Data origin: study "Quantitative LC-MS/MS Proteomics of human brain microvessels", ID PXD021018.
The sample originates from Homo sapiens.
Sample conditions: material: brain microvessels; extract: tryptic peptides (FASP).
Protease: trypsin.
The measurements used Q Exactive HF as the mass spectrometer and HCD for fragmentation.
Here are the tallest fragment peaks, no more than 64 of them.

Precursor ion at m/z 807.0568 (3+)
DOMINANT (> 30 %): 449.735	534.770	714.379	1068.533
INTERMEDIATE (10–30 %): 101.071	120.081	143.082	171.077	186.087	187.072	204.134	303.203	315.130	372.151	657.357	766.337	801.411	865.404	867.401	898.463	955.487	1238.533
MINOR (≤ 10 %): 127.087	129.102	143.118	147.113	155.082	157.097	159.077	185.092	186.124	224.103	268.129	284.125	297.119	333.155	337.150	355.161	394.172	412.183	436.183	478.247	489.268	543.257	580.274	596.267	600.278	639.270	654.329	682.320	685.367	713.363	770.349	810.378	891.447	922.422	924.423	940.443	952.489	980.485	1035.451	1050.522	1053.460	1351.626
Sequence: RTTDMMFGGKQVVVC[Carbamidomethyl]GYGEVGK 60%
Neutral mass: 2418.149 Da
Ion assignments:
147.113,y1+ +K
204.134,y2+ +G
303.203,y3+ +V
489.268,y5+ +GE
129.102,y1-H2O+
186.124,y2-H2O+
101.071,imm. Q
120.081,imm. F